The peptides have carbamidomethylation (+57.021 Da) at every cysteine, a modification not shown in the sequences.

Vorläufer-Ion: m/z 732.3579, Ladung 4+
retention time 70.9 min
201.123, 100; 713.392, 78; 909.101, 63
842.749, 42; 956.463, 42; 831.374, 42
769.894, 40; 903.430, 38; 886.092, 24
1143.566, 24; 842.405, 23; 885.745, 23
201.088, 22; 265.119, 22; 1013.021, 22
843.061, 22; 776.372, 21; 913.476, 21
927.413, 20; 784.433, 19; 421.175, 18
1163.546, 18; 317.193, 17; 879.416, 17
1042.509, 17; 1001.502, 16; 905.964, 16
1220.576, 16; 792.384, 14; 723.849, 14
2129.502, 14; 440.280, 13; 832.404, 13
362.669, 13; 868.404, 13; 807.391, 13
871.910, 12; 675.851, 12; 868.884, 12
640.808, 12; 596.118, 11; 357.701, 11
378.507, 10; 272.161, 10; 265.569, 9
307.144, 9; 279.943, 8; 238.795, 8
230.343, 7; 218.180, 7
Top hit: SLAESIDDALN(+0.98)CRSLHTEEAPALDAAR
Match confidence: tentative
Close rivals: SLAESIDDALNCRSLHTEEAPALDAAR as its M+1 isotope (tentative)
A deamidated peptide is hard to tell from a heavier isotope of the unmodified one.
Protein: IQ motif and SEC7 domain-containing protein 1 (IQSEC1, Q6DN90)
Protein's organism: Homo sapiens
Neutral mass: 2925.402 Da
Peak assignments for the first candidate: 201.088 int(AE); 201.123 b2; 272.161 b3; 317.193 y3; 640.808 y12++; 713.392 y7; 784.433 y8; 831.374 b8; 832.404 b23+++; 842.749 y23+++; 885.745 y24+++; 913.476 y9; 956.463 y17++; 1042.509 y10; 1143.566 y11; 1163.546 y21++

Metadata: Organism: Homo sapiens. Experimental condition: strain: U2OS; extract: His10-SUMO-2 conjugate purification (denaturing). Proteolysis: trypsin. Fragmentation: HCD.